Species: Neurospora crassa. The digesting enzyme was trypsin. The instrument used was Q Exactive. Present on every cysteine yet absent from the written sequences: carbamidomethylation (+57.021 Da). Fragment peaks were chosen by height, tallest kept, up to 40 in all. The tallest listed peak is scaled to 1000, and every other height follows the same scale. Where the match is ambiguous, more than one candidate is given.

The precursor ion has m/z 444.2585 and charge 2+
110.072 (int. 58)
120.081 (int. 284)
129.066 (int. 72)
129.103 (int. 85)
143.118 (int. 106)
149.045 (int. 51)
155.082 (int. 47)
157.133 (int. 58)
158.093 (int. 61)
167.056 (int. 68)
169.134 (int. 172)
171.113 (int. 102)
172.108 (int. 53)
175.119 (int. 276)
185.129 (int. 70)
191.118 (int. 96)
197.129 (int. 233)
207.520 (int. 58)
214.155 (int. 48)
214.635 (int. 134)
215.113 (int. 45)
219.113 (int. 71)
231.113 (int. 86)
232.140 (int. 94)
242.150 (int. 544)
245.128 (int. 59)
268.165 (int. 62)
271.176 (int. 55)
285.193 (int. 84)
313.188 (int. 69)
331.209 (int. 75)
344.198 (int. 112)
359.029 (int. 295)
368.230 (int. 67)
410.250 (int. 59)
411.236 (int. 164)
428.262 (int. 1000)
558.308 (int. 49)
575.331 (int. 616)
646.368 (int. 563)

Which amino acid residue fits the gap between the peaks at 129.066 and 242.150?
The gap comes to 113.084. The residue that fits is leucine or isoleucine (L/I), residue mass 113.084.

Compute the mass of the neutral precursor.
886.502 Da, from (m/z − 1.00728) × 2.

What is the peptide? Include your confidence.
AGLAFPVGR - 99%

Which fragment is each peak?
120.08 (imm. F), 129.07 (b2), 143.12 (int. GL-28), 157.13 (int. LA-28), 158.09 (y1-17), 169.13 (int. PV-28), 171.11 (int. GL), 175.12 (y1), 185.13 (int. LA), 191.12 (int. AF-28), 197.13 (int. PV), 214.16 (a3), 214.64 (y4^2+), 215.11 (y2-17), 219.11 (int. AF), 232.14 (y2), 242.15 (b3), 245.13 (int. FP), 285.19 (a4), 313.19 (b4), 331.21 (y3), 344.20 (int. FPV), 410.25 (y4-18), 411.24 (y4-17), 428.26 (y4), 558.31 (y5-17), 575.33 (y5), 646.37 (y6)

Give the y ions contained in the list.
y1, y2, y3, y4, y5 and y6.